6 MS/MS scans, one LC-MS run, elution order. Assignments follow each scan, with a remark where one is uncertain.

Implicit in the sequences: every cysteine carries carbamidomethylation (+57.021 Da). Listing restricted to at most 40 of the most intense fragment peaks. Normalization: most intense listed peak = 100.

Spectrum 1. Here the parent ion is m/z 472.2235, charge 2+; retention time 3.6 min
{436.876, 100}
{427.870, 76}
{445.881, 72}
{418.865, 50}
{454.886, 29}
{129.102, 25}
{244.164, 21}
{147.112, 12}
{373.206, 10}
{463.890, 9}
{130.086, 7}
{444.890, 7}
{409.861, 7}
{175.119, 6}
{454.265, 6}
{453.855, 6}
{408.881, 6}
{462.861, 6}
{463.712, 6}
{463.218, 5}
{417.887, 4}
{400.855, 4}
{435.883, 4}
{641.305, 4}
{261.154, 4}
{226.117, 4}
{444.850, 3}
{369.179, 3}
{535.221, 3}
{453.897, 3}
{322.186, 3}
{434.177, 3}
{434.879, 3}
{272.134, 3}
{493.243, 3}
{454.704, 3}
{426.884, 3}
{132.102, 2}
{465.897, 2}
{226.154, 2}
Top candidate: QNAHTMNK
Certainty: fairly confident
Modifications: none
Chemical formula: C37H62N14O13S
Calculated mass: 942.4341 Da
Share of listed intensity explained: 13%
Bond coverage: 3 of 7
Protein: Nebulin (Neb, A0A571BF58)
Location: 2222-2229
Ion assignments: y1-H2O = 129.102; y1-NH3 = 130.086; y1 = 147.112; y2 = 261.154; b4-NH3 = 434.177; p-H2O++ = 463.218; p-NH3++ = 463.712; y4 = 493.243; b5-NH3 = 535.221

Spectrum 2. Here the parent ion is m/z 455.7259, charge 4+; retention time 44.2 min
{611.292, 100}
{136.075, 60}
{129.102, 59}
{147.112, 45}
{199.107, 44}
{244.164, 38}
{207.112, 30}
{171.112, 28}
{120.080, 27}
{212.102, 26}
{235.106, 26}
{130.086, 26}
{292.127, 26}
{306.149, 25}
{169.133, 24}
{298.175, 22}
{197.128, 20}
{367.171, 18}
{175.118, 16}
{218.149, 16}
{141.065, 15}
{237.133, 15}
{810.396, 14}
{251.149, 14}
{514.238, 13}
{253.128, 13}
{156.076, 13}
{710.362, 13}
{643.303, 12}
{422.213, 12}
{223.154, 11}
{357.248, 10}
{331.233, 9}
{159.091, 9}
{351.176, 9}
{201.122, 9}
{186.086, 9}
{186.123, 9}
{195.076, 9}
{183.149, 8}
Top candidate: ANVHIPNDMM(ox)NHVLAK
Certainty: tentative
Alternatives: ANVHIPNDM(ox)MNHVLAK, tentative
The fragments leave the site open.
Protein: Nebulin (Neb, A0A571BF58)
Location: 5266-5281
Ion assignments, assuming the first: y1-H2O = 129.102; y1-NH3 = 130.086; y1 = 147.112; b2 = 186.086; y2-NH3 = 201.122; y2 = 218.149; y3 = 331.233; b4 = 422.213; y11++ = 643.303

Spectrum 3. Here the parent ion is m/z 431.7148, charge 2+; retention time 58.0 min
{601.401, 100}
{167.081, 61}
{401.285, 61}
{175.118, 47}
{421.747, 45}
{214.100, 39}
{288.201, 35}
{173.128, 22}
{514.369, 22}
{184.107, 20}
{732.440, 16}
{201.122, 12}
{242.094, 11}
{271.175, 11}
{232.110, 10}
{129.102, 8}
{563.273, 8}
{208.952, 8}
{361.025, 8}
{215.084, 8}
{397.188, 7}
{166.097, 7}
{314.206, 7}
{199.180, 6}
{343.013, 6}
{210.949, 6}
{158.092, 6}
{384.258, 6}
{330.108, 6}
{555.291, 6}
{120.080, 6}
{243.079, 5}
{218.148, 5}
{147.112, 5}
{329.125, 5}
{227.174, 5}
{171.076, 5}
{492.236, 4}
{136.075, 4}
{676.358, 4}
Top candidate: ADLAWMR
Certainty: fairly confident
Modifications: none
Chemical formula: C38H59N11O10S
Calculated mass: 861.4167 Da
Share of listed intensity explained: 10%
Bond coverage: 4 of 6
Protein: Nebulin-related-anchoring protein (Nrap, Q80XB4)
Location: 682-688
Ion assignments: y1-NH3 = 158.092; y1 = 175.118; y3 = 492.236; y4 = 563.273; y5 = 676.358

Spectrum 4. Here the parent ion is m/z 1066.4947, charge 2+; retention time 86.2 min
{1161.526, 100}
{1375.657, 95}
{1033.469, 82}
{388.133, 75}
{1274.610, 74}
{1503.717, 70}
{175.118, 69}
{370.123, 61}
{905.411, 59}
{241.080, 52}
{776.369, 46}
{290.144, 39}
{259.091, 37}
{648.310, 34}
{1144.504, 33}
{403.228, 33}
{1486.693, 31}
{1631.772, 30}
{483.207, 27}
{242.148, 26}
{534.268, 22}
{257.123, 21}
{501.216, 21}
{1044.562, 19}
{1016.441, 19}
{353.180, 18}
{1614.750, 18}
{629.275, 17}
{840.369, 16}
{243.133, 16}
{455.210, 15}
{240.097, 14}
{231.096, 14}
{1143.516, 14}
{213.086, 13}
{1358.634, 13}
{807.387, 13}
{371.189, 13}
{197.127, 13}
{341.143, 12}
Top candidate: EEELQQTLQQEQNMLDR
Certainty: confident
Modifications: none
Chemical formula: C86H142N26O35S
Calculated mass: 2130.9852 Da
Share of listed intensity explained: 94%
Bond coverage: 15 of 16
Protein: Plectin (Plec, Q9QXS1)
Location: 2207-2223
Ion assignments: y1 = 175.118; a2 = 231.096; b2-H2O = 241.080; internal LQ = 242.148; internal EL = 243.133; internal QQ = 257.123; b2 = 259.091; y2 = 290.144; internal ELQ-H2O = 353.180; b3-H2O = 370.123; internal ELQ = 371.189; b3 = 388.133; y3 = 403.228; b4-H2O = 483.207; b4 = 501.216; y4 = 534.268; b5 = 629.275; y5 = 648.310; y6 = 776.369; y13-H2O++ = 807.387; b7-H2O = 840.369; y7 = 905.411; y8-NH3 = 1016.441; y8 = 1033.469; y9-H2O = 1143.516; y9-NH3 = 1144.504; y9 = 1161.526; y10 = 1274.610; y11-NH3 = 1358.634; y11 = 1375.657; y12-NH3 = 1486.693; y12 = 1503.717; y13-NH3 = 1614.750; y13 = 1631.772

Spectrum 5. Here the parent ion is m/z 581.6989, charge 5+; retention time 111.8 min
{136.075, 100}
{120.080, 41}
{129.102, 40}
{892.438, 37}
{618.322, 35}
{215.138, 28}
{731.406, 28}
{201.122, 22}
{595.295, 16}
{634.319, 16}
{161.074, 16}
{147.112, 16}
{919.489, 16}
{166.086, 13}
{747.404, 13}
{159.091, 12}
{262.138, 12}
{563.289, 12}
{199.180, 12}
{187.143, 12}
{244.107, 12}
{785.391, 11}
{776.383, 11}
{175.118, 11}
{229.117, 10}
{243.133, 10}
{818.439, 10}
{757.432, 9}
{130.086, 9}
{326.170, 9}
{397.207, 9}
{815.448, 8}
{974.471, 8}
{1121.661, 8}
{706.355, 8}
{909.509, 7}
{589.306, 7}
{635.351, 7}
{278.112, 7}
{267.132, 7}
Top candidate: GKAEAHFSLVHYAGTVDYNIIGWLDK
Certainty: fairly confident
Modifications: none
Chemical formula: C135H198N34O38
Calculated mass: 2903.4606 Da
Share of listed intensity explained: 64%
Bond coverage: 8 of 25
Protein: Myosin-4 (Myh4, Q5SX39)
Location: 574-599
Ion assignments: b3-H2O++ = 120.080; y1-H2O = 129.102; y1-NH3 = 130.086; immonium Y = 136.075; y1 = 147.112; immonium W = 159.091; internal SL = 201.122; internal LD = 229.117; internal GW = 244.107; y2 = 262.138; internal YN = 278.112; b11++ = 589.306; b17+++ = 595.295; y5 = 618.322; b13++ = 706.355; y6 = 731.406; b15-H2O++ = 776.383; b15++ = 785.391; b17++ = 892.438

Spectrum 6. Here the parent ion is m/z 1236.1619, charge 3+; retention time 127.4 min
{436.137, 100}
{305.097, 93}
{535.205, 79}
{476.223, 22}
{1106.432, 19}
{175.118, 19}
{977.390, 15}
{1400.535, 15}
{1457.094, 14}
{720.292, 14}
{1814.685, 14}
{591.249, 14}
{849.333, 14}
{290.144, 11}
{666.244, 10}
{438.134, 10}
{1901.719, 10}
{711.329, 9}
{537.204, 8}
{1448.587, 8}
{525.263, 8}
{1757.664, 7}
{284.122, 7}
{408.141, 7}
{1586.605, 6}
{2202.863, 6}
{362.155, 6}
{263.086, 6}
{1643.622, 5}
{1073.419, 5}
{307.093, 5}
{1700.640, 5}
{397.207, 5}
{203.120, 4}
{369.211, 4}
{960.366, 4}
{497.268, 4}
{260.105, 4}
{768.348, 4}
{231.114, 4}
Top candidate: (ac)-MMMVMQPEGLGAGEGPFSGGGGGEYMEQEEDWDR
Certainty: confident
Modifications: acetylation on the N-terminus
Chemical formula: C155H228N40O56S5
Calculated mass: 3705.4826 Da
Share of listed intensity explained: 93%
Bond coverage: 22 of 33
Protein: Alpha-actinin-3 (Actn3, O88990)
Location: 1-34
Ion assignments: y1 = 175.118; internal MV-CO = 203.120; internal MV = 231.114; internal MQ = 260.105; internal MM = 263.086; internal PEG = 284.122; y2 = 290.144; b2 = 305.097; internal MMV = 362.155; internal PEGL = 397.207; a3 = 408.141; b3 = 436.137; y3 = 476.223; internal PEGLGA = 525.263; b4 = 535.205; y4 = 591.249; b5 = 666.244; y5 = 720.292; y6 = 849.333; y7-NH3 = 960.366; y7 = 977.390; y19++ = 1073.419; y8 = 1106.432; y10 = 1400.535; y28-NH3++ = 1448.587; y28++ = 1457.094; y12 = 1586.605; y13 = 1643.622; y14 = 1700.640; y15 = 1757.664; y16 = 1814.685; y17 = 1901.719; y20 = 2202.863

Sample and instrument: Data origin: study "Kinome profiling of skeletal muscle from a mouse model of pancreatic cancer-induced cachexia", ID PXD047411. The sample analysed here came from Mus musculus. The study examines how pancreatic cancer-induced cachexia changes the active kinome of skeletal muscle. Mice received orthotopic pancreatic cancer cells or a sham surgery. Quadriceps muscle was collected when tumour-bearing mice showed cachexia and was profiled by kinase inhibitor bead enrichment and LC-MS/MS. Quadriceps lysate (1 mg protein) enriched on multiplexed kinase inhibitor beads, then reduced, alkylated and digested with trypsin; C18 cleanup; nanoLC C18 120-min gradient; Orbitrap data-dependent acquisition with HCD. Sample details: strain: C57BL/6J; material: quadriceps muscle; extract: multiplexed kinase inhibitor bead enrichment. Digestion was done with trypsin. Note that the data were acquired on Q Exactive HF with HCD fragmentation.